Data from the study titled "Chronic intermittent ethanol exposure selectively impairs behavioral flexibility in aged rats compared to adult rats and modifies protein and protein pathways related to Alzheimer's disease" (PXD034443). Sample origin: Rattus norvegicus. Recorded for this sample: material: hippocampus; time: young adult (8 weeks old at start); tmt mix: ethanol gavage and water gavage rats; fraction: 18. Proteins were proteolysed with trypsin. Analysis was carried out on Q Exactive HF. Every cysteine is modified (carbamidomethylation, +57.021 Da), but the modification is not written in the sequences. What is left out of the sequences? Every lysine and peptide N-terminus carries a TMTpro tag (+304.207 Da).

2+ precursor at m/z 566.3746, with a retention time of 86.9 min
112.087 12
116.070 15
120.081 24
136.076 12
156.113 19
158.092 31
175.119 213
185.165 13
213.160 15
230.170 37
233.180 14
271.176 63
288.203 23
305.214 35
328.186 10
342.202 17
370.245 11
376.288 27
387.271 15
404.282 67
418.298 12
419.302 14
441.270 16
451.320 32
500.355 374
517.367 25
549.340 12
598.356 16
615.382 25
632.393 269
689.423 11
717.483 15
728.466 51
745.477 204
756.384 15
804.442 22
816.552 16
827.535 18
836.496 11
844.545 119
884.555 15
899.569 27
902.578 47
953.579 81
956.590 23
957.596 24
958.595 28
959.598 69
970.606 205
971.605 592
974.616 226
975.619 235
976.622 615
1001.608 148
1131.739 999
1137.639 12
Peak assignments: 175.119 (y1), 288.203 (y2), 387.271 (y3), 500.355 (y4), 615.382 (y5), 728.466 (y6), 404.282 (b1), 517.367 (b2), 632.393 (b3), 745.477 (b4), 844.545 (b5), 158.092 (y1-NH3), 271.176 (y2-NH3), 370.245 (y3-NH3), 598.356 (y5-NH3), 376.288 (a1), 717.483 (a4), 816.552 (a5), 1131.739 (precursor), 328.186 (DLV internal), 342.202 (LDL internal), 441.270 (LDLV internal), 112.087 (imm. R-NH3), 305.214 (intact tag)
Top hit: VLDLVLR
Certainty: high, 90%
Close rivals: VLDLVIR (very low, 5%)
Leucine and isoleucine cannot be told apart here.
Theoretical neutral mass: 1130.7348 Da; Precursor error: -0.1 ppm; Backbone bonds with an ion: 6 of 6; Precursor neutral mass: 1130.735 Da